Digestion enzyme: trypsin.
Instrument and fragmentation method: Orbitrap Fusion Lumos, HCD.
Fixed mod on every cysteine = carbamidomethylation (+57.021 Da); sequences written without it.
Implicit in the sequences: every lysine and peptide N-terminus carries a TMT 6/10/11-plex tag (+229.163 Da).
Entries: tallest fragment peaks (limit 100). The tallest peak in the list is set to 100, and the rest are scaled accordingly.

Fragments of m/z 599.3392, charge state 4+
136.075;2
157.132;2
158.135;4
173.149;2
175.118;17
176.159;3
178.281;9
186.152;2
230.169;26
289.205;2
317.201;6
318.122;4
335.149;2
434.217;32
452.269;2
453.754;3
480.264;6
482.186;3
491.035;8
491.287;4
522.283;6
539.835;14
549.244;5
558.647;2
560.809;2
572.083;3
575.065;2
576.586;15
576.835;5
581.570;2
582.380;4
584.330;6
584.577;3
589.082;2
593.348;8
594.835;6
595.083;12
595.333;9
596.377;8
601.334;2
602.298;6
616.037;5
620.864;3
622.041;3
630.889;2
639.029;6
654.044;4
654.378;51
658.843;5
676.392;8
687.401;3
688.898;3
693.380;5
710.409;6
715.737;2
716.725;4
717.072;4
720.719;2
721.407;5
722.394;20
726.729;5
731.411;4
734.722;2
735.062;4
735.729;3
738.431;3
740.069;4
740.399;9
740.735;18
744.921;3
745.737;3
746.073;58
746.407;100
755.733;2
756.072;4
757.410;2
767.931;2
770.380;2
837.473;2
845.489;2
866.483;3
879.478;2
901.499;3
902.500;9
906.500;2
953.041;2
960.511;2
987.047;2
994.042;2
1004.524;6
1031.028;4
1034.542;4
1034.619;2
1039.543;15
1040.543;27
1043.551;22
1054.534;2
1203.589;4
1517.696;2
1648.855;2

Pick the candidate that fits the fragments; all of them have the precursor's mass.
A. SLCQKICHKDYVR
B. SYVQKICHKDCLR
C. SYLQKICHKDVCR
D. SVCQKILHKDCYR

Answer: C

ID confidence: 99%
Fragment ions: 136.075 is imm(Y), 175.118 is y1, 230.169 is tag ion, 289.205 is a1, 317.201 is b1, 318.122 is y2-NH3, 335.149 is y2, 434.217 is y3, 452.269 is a2, 453.754 is y5^2+, 480.264 is b2, 522.283 is y6^2+, 539.835 is b5^2+, 549.244 is y4, 558.647 is y9^3+, 593.348 is b3, 594.835 is precursor-H2O^4+, 595.083 is precursor-NH3^4+, 595.333 is precursor-NH3^4+ M+1, 596.377 is b6^2+, 601.334 is y10^3+, 602.298 is y7^2+, 616.037 is b9^3+, 639.029 is y11^3+, 654.378 is b10^3+, 658.843 is y8^2+, 676.392 is b7^2+, 687.401 is b11^3+, 693.380 is y12^3+, 721.407 is b4, 744.921 is b8^2+, 770.380 is int. CHKD, 837.473 is y9^2+, 901.499 is y10^2+, 906.500 is y5, 1043.551 is y6, 1203.589 is y7